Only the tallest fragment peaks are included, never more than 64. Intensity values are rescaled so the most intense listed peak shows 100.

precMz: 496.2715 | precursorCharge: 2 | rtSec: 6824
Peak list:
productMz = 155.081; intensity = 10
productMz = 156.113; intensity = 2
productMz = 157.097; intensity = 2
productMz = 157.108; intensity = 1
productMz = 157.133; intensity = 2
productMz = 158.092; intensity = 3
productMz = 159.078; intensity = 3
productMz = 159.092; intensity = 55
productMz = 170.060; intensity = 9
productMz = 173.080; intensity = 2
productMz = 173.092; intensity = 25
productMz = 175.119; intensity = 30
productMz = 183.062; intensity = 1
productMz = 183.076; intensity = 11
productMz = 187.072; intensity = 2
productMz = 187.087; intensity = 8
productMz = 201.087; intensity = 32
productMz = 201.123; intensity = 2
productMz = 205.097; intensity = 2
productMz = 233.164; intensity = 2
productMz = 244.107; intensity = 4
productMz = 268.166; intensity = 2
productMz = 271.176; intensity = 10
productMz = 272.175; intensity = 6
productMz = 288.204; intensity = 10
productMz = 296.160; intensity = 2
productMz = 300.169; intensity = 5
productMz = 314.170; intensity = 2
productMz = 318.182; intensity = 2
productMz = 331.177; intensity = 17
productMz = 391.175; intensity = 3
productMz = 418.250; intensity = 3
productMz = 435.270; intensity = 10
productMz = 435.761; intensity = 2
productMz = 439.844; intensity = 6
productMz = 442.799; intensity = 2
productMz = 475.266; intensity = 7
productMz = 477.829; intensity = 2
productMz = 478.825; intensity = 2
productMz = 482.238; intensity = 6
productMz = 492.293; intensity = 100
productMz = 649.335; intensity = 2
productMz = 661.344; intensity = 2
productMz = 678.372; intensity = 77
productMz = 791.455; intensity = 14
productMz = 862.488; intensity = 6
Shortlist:
* EALWGFIR (99%)
Modified residues: none | Formula: C48H70N12O11 | Calculated monoisotopic mass: 990.5287 Da | Bonds covered: 7 of 7 | From protein: Lysine--tRNA ligase (lysS, Q5LW87) | Position in protein: 416-423 | Species: Ruegeria pomeroyi | Residues whose order the peaks leave open: none
Fragment ions:
175.119,y1
288.204,y2
435.270,y3
492.293,y4
678.372,y5
791.455,y6
862.488,y7
201.087,b2
314.170,b3
157.108,y1-H2O
158.092,y1-NH3
271.176,y2-NH3
475.266,y4-NH3
661.344,y5-NH3
331.177,y5-NH3(2+)
183.076,b2-H2O
296.160,b3-H2O
482.238,b4-H2O
173.092,a2
205.097,int(GF)
244.107,int(WG)
272.175,int(LW-CO)
300.169,int(LW)
318.182,int(GFI)
391.175,int(WGF)
159.092,immonium W

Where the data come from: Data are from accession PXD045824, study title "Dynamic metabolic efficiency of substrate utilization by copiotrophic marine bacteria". Species in the dataset: Alteromonas macleodii and Ruegeria pomeroyi DSS-3. Recorded for this sample: strain: DSS-3; material: cells; medium: acetate. Digest: trypsin. Instrument for these spectra: Orbitrap Fusion.